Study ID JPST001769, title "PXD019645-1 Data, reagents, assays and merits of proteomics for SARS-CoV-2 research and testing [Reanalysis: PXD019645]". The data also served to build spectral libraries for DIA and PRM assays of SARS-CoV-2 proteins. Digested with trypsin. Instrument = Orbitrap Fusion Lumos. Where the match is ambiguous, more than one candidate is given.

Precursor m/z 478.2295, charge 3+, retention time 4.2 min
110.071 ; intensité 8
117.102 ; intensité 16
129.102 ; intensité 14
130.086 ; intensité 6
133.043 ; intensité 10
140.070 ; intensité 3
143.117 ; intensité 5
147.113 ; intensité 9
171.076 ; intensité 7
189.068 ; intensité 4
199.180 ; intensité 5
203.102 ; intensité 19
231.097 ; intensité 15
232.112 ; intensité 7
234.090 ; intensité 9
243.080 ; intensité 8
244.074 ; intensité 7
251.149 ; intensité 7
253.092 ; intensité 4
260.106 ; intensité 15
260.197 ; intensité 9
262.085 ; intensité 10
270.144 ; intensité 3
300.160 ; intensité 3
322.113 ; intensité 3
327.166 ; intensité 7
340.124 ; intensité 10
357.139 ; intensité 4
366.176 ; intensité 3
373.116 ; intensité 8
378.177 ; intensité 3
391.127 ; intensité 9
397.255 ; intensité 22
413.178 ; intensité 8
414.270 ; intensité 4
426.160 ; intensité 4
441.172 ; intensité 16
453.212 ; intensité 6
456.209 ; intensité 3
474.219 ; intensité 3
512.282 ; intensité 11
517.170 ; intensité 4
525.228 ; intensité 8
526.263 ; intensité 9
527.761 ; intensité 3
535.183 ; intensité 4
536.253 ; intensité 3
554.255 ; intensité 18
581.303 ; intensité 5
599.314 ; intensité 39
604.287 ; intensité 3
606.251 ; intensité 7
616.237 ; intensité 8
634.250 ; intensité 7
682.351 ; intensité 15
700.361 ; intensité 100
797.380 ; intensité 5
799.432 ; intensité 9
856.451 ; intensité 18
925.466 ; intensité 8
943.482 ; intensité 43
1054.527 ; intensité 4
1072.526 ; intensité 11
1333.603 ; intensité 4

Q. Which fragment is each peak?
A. 147.11 [y1 +K] | 260.20 [y2 +L] | 397.26 [y3 +H] | 512.28 [y4 +D] | 599.31 [y5 +S] | 300.16 [y5++] | 700.36 [y6 +T] | 799.43 [y7 +V] | 856.45 [y8 +G] | 943.48 [y9 +S] | 1072.53 [y10 +E] | 1333.60 [y12 +C[Carbamidomethyl]T] | 260.11 [b2 +VC[Carbamidomethyl]] | 634.25 [b6] | 129.10 [y1-H2O] | 130.09 [y1-NH3] | 581.30 [y5-H2O] | 682.35 [y6-H2O] | 925.47 [y9-H2O] | 527.76 [y10-H2O++] | 616.24 [b6-H2O] | 232.11 [a2] | 606.25 [a6] | 203.10 [int(TE-CO)] | 231.10 [int(TE)] | 234.09 [int(C[Carbamidomethyl]T-CO)] | 244.07 [int(C[Carbamidomethyl]T-H2O)] | 251.15 [int(HL)] | 253.09 [int(DH)] | 262.09 [int(C[Carbamidomethyl]T)] | 322.11 [int(SDH-H2O)] | 340.12 [int(SDH)] | 366.18 [int(DHL)] | 373.12 [int(C[Carbamidomethyl]TE-H2O)] | 391.13 [int(C[Carbamidomethyl]TE)] | 441.17 [int(TSDH)] | 110.07 [Imm-H] | 133.04 [Imm-C(cam)]

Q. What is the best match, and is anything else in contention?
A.
  VC[Carbamidomethyl]TESGVTSDHLK - 0.99

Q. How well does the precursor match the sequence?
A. Expected m/z 478.2294; deviation +0.2 ppm.

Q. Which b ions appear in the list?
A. b2 and b6.

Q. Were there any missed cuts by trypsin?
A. Missed sites: 0.